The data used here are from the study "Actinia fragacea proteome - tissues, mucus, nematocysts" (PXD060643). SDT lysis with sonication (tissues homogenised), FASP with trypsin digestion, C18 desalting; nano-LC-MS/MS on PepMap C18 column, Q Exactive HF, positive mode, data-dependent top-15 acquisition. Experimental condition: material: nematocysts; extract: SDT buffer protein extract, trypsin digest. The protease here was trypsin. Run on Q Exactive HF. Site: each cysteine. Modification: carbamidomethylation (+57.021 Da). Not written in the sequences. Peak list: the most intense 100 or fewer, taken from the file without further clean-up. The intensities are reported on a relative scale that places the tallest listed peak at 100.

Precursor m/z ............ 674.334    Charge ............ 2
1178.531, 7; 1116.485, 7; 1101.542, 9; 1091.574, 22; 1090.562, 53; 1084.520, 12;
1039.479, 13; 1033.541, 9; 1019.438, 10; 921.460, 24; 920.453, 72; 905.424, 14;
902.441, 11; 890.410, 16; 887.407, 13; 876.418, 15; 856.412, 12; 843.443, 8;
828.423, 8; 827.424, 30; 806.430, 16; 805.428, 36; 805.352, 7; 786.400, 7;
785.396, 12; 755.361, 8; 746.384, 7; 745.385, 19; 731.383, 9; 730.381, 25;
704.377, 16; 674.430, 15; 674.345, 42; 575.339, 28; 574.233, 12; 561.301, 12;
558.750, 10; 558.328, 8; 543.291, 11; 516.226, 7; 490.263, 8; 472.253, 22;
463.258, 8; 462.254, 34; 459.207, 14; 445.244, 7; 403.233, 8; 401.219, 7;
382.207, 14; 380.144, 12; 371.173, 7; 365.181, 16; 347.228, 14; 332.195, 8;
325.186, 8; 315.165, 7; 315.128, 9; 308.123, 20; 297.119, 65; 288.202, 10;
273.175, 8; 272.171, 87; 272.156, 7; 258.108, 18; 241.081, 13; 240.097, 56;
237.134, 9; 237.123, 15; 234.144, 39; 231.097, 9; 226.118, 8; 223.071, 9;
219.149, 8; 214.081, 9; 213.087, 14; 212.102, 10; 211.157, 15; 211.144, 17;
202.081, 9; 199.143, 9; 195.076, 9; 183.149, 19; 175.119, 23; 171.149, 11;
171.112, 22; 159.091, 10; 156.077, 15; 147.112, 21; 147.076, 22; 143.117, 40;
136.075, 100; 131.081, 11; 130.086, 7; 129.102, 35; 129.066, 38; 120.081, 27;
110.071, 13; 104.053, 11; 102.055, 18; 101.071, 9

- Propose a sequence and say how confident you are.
  EQGLDTEIDISK
Certainty: secure
Alternative assignments: none

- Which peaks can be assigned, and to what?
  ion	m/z
y8	920.453
b3-H2O	297.119
b2-H2O	240.097
y10	1090.562
y2	234.144
y7	805.428
y1-H2O	129.102
y4	462.254
y5	575.339
y8 M+1	921.460
y10 M+1	1091.574
y1	147.112
a1	102.055
b2	258.108
y7 M+1	806.430
y6	704.377
LDTE internal	459.207
y3	347.228
b2-NH3	241.081
y8-H2O	902.441
imm(Q)	101.071
b3	315.128
y9	1033.541
y4 M+1	463.258
y1-NH3	130.086